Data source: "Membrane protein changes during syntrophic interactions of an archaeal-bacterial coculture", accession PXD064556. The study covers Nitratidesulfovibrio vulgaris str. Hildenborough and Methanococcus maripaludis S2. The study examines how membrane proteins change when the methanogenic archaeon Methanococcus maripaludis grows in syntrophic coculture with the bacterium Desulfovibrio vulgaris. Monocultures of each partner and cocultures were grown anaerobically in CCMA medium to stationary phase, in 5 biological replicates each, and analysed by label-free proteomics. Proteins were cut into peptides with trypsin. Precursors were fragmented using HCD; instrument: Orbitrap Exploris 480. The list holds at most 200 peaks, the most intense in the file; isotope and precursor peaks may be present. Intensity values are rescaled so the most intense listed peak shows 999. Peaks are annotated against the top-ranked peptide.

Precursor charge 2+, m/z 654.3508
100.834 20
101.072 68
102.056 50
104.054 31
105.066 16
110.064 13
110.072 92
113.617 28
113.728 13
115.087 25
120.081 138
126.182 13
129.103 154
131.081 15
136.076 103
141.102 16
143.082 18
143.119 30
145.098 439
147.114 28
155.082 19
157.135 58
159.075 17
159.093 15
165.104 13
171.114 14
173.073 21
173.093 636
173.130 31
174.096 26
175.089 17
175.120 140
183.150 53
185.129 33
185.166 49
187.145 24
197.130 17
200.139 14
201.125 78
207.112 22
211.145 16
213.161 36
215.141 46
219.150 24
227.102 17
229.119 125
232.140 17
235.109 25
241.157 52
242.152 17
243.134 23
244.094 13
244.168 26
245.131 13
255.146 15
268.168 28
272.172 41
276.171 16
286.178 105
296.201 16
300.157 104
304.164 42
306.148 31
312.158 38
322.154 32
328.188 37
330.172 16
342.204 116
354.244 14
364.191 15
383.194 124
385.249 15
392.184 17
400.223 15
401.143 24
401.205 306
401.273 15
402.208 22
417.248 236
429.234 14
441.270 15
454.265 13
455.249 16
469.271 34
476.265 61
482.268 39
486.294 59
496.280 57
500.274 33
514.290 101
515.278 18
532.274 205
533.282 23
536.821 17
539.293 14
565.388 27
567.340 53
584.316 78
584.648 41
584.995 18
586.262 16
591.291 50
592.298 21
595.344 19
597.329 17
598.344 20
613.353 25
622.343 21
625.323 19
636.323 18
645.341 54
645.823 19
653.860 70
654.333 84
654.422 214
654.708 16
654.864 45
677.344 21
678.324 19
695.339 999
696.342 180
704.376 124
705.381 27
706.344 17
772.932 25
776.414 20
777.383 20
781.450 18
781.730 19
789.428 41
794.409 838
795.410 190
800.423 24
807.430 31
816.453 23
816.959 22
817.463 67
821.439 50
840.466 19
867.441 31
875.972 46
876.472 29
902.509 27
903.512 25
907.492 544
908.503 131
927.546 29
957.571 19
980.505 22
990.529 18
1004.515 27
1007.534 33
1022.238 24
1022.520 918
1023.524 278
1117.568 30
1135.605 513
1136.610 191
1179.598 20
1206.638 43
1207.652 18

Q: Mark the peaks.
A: 102.056 immonium E, 136.076 immonium Y, 145.098 a2, 155.082 b2-H2O, 157.135 int AL-CO, 173.093 b2, 174.096 b2 iso1, 175.120 y1, 185.129 int AL, 185.166 int LV-CO, 201.125 int LD-CO, 213.161 int LV, 215.141 int LE-CO, 229.119 int LD, 243.134 int LE, 268.168 b3-H2O, 286.178 b3, 300.157 int ALD, 304.164 y2, 328.188 int DLV, 342.204 int LDL, 383.194 b4-H2O, 392.184 int YDL, 400.223 y3-NH3, 401.205 b4, 402.208 b4 iso1, 417.248 y3, 441.270 int LDLV, 486.294 a5, 496.280 b5-H2O, 514.290 b5, 532.274 y4, 533.282 y4 iso1, 595.344 b6-H2O, 613.353 b6, 645.341 prec-H2O(2+), 695.339 y5, 696.342 y5 iso1, 777.383 y6-NH3, 794.409 y6, 795.410 y6 iso1, 907.492 y7, 908.503 y7 iso1, 1022.520 y8, 1023.524 y8 iso1, 1135.605 y9, 1136.610 y9 iso1, 1206.638 y10

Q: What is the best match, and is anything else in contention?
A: {"TALDLVYDLER": "confident"}